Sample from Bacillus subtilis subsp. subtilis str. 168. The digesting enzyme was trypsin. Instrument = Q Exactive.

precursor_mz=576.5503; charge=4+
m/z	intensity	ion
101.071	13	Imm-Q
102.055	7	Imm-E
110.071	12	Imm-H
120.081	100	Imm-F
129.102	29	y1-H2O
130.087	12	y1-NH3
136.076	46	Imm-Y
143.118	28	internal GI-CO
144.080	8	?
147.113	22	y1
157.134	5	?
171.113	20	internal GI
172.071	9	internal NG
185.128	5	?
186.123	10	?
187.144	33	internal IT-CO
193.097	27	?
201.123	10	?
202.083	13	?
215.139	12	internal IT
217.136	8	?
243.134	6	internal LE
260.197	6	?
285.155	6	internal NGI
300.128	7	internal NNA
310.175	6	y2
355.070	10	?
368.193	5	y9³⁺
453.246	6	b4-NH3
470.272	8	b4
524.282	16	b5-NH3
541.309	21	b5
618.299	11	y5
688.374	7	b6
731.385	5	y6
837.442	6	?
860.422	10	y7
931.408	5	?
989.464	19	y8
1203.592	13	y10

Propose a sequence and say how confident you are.
  KLNNAFQNGITLEEINGHYK | firm

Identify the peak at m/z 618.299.
That's y5 at m/z 618.299, in other words the last 5 residues (NGHYK), charge 1+.

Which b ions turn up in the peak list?
b4, b5 and b6.

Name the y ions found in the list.
y1, y2, y5, y6, y7, y8, y9 and y10.